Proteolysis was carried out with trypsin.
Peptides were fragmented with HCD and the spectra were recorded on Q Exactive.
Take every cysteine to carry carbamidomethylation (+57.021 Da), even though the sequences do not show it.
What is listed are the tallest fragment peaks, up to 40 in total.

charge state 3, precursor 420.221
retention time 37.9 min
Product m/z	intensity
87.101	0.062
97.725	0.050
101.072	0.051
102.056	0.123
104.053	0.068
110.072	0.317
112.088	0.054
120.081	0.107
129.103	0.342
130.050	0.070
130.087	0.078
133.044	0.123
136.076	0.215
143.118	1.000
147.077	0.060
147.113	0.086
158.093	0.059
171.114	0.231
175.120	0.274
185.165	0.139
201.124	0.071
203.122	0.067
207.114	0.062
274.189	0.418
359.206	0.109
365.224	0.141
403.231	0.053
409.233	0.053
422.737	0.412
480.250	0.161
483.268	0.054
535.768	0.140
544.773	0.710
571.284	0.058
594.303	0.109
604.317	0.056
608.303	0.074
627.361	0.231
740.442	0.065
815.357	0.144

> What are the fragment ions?
a2: 143.12
y9(2+): 544.77
y2: 274.19
y7(2+): 422.74
y1: 175.12
b2: 171.11
y8(2+): 480.25
y6(2+): 365.22
y9-18(2+): 535.77
imm. E: 102.06
y10(2+): 594.30
y1-17: 158.09
imm. R-17: 112.09
y3: 403.23

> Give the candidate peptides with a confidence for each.
AVEDDRAVEVR
Certainty: very strong, 99%

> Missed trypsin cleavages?
No cut occurred after R6, so the count is 1.

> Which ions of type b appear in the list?
b2.

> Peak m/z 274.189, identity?
The peak at m/z 274.189 is y2: the last 2 residues (VR), charge 1+.